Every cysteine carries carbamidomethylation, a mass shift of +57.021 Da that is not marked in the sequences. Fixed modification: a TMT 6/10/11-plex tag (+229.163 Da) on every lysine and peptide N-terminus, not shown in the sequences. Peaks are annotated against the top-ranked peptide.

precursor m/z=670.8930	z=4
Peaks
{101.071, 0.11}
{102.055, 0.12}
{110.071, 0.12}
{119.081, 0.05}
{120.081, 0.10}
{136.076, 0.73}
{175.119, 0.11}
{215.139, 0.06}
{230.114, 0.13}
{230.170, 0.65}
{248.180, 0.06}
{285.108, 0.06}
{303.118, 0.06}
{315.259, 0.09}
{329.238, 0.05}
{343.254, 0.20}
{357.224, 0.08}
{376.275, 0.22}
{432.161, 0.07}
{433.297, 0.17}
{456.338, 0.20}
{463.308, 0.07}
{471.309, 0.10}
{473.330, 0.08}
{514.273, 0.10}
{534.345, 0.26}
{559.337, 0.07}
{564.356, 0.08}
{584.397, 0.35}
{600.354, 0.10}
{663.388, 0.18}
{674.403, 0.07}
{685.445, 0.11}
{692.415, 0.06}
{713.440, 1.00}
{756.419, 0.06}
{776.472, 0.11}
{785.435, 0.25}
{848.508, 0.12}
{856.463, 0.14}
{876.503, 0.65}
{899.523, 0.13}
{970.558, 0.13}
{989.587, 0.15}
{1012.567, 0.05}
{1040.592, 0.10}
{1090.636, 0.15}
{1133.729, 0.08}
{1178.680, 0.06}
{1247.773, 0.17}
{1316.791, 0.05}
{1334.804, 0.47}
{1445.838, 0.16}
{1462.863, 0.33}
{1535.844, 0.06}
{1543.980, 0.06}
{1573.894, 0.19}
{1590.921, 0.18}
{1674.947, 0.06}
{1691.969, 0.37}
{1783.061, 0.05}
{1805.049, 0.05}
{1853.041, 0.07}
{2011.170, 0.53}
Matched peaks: 376.28 -> y1, 433.30 -> y2, 534.35 -> y3, 663.39 -> y4, 776.47 -> y5, 1133.73 -> y6, 1247.77 -> y7, 1334.80 -> y8, 1462.86 -> y9, 1590.92 -> y10, 1691.97 -> y11, 1805.05 -> y12, 343.25 -> b1, 456.34 -> b2, 584.40 -> b3, 713.44 -> b4, 876.50 -> b5, 989.59 -> b6, 1090.64 -> b7, 1316.79 -> y8-H2O, 1445.84 -> y9-NH3, 1573.89 -> y10-NH3, 1674.95 -> y11-NH3, 315.26 -> a1, 685.45 -> a4, 848.51 -> a5, 215.14 -> IT internal, 230.11 -> TQ internal, 559.34 -> SNK internal, 101.07 -> imm Q, 102.06 -> imm E, 136.08 -> imm Y, 230.17 -> cleaved tag
Top candidate: ILQEYITQQSNKLETGK [0.99]
Chemical formula: C111[13C]12H205N26[15N]3O36
Precursor mass error: +0.5 ppm
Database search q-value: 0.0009
Residues whose order the peaks leave open: none

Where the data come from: The sample is from Homo sapiens. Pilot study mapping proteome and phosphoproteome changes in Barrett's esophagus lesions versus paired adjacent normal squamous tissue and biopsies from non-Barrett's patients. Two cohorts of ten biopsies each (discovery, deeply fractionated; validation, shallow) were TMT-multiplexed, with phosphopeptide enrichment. Conditions of this sample: material: esophageal biopsy; multiplexed: Barrett's esophagus, paired adjacent normal and non-Barrett's control biopsies. The proteins had been digested by trypsin. Acquisition was done on Q Exactive HF-X. Fragment m/z values are singly charged equivalents where a charge could be assigned, and as recorded otherwise.